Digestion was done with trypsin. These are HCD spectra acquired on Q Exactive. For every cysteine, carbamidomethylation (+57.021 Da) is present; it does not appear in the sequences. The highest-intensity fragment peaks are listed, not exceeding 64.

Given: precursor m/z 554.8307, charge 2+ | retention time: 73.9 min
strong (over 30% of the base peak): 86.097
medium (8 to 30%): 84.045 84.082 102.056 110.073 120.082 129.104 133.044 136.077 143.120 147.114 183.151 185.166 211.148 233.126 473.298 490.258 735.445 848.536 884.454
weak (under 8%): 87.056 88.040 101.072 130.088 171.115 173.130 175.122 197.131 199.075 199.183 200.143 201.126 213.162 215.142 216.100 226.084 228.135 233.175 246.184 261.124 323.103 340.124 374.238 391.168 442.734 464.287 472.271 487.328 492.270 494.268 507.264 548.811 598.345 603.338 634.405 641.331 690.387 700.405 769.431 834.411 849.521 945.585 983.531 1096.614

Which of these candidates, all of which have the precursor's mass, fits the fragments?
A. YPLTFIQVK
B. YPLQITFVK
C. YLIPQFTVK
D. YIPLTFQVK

Option A, YPLTFIQVK. Ion types: b and y; matched: 10 for A, 7 for B, 4 for C and 6 for D.

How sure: 0.99
Marked peaks:
84.045  Imm-Q-NH3
84.082  Imm-K-NH3
86.097  Imm-L/I
101.072  Imm-Q
120.082  Imm-F
129.104  y1-H2O
130.088  y1-NH3
136.077  Imm-Y
147.114  y1
183.151  internal PL-CO
197.131  internal LT-H2O
200.143  internal QV-CO
211.148  internal PL
215.142  internal LT
228.135  internal QV
233.126  a2
246.184  y2
261.124  b2
374.238  y3
464.287  y8-H2O++
473.298  y8++
487.328  y4
634.405  y5
700.405  internal PLTFIQ
735.445  y6
848.536  y7
945.585  y8